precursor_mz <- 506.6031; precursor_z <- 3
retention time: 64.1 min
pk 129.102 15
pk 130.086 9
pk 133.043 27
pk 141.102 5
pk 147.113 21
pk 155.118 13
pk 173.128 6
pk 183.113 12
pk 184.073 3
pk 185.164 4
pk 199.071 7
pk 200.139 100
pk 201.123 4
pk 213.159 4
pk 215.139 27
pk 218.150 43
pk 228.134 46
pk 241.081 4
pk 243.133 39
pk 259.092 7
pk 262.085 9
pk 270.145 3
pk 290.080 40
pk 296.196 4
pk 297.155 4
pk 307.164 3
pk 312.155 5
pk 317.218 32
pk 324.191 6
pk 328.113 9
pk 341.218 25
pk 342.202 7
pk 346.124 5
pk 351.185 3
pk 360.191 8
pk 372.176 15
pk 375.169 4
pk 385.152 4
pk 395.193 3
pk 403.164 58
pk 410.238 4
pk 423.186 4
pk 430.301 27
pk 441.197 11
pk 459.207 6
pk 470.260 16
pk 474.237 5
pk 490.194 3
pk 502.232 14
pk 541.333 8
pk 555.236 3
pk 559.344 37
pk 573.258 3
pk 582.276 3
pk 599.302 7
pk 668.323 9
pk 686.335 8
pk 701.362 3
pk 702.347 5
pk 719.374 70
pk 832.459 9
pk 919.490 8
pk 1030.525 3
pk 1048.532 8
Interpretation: NILEESLC(cam)ELVAK
Conf.: 0.99
Error: +4.5 ppm
Explained intensity: 89%
Protein: DNA-dependent protein kinase catalytic subunit (PRKDC, P78527)
Location: 2335-2347
Observed mass: 1516.787 Da
Fragment matches:
pk 129.102 15 <y1-H2O>
pk 130.086 9 <y1-NH3>
pk 133.043 27 <imm. C(cam)>
pk 141.102 5 <n/a>
pk 147.113 21 <y1>
pk 155.118 13 <n/a>
pk 173.128 6 <n/a>
pk 183.113 12 <n/a>
pk 184.073 3 <n/a>
pk 185.164 4 <int(LV-CO)>
pk 199.071 7 <n/a>
pk 200.139 100 <a2>
pk 201.123 4 <y2-NH3>
pk 213.159 4 <int(LV)>
pk 215.139 27 <int(LE-CO)>
pk 218.150 43 <y2>
pk 228.134 46 <b2>
pk 241.081 4 <int(EE-H2O)>
pk 243.133 39 <int(LE)>
pk 259.092 7 <int(EE)>
pk 262.085 9 <int(C(cam)E-CO)>
pk 270.145 3 <n/a>
pk 290.080 40 <int(C(cam)E)>
pk 296.196 4 <n/a>
pk 297.155 4 <n/a>
pk 307.164 3 <n/a>
pk 312.155 5 <n/a>
pk 317.218 32 <y3>
pk 324.191 6 <b3-NH3>
pk 328.113 9 <int(EES-H2O)>
pk 341.218 25 <b3>
pk 342.202 7 <int(ELV)>
pk 346.124 5 <int(EES)>
pk 351.185 3 <y6-H2O++>
pk 360.191 8 <y6++>
pk 372.176 15 <int(LEE)>
pk 375.169 4 <n/a>
pk 385.152 4 <int(LC(cam)E-H2O)>
pk 395.193 3 <n/a>
pk 403.164 58 <int(LC(cam)E)>
pk 410.238 4 <n/a>
pk 423.186 4 <n/a>
pk 430.301 27 <y4>
pk 441.197 11 <n/a>
pk 459.207 6 <int(LEES)>
pk 470.260 16 <b4>
pk 474.237 5 <n/a>
pk 490.194 3 <int(ESLC(cam))>
pk 502.232 14 <int(C(cam)ELV)>
pk 541.333 8 <y5-H2O>
pk 555.236 3 <n/a>
pk 559.344 37 <y5>
pk 573.258 3 <n/a>
pk 582.276 3 <b5-NH3>
pk 599.302 7 <b5>
pk 668.323 9 <b6-H2O>
pk 686.335 8 <b6>
pk 701.362 3 <y6-H2O>
pk 702.347 5 <y6-NH3>
pk 719.374 70 <y6>
pk 832.459 9 <y7>
pk 919.490 8 <y8>
pk 1030.525 3 <y9-H2O>
pk 1048.532 8 <y9>

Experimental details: Sample organism: Homo sapiens. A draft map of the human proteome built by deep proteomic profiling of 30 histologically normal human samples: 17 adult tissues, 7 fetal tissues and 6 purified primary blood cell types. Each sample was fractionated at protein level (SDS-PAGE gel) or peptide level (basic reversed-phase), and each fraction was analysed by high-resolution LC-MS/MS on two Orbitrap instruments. Conditions of this sample: clinical group: histologically normal; time: fetal; material: testis; extract: basic reversed-phase peptide fractionation; method: basic reversed-phase fractionation, LTQ Orbitrap Elite; fraction: 11. The protease here was trypsin. Fragmentation | HCD.